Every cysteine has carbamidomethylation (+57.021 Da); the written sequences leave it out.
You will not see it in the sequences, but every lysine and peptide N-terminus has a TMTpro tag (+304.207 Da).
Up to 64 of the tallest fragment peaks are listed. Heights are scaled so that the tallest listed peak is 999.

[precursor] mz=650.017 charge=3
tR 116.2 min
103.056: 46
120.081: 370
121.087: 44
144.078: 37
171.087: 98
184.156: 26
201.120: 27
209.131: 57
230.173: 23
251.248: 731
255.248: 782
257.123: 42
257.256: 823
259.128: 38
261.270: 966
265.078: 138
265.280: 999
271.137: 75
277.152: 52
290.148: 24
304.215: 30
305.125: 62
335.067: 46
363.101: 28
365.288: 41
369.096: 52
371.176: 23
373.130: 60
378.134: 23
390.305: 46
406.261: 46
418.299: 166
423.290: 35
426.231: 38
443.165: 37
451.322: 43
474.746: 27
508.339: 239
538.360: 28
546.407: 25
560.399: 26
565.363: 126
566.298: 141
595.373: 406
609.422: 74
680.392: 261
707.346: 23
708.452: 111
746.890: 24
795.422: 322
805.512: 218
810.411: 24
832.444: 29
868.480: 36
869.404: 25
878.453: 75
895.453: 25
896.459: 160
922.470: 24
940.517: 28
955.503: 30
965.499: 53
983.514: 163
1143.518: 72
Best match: IFDDTSCPLSGK - confident
Modified residues: only the fixed ones | Matched intensity: 32% | Bonds covered: 11 of 11 | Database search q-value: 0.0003 | From protein: Choline transporter-like protein (Slc44a2, A0A9J7GVS2) | Species: Cricetulus griseus | Observed mass: 1947.029 Da | Order not fixed by the main ion series: none
Matched peaks: [(120.081, "imm F"), (371.176, "int(CPL)"), (390.305, "a1"), (418.299, "b1"), (451.322, "y1"), (508.339, "y2"), (565.363, "b2"), (595.373, "y3"), (680.392, "b3"), (708.452, "y4"), (795.422, "b4"), (805.512, "y5"), (878.453, "b5-H2O"), (896.459, "b5"), (955.503, "a6"), (965.499, "b6-H2O"), (983.514, "b6"), (1143.518, "b7")]

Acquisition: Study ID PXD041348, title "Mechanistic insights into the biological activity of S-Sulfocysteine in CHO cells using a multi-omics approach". Source organism: Cricetulus griseus. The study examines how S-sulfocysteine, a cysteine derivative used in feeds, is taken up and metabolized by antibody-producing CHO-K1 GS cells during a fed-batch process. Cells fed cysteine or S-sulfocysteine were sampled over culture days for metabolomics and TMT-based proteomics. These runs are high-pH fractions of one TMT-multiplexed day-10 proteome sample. Conditions of this sample: run type: fraction series; strain: CHO-K1 GS; material: cells; extract: tryptic peptides, high pH reversed-phase fraction; fraction: fraction 3. Enzyme: trypsin. Spectra were acquired on timsTOF Pro.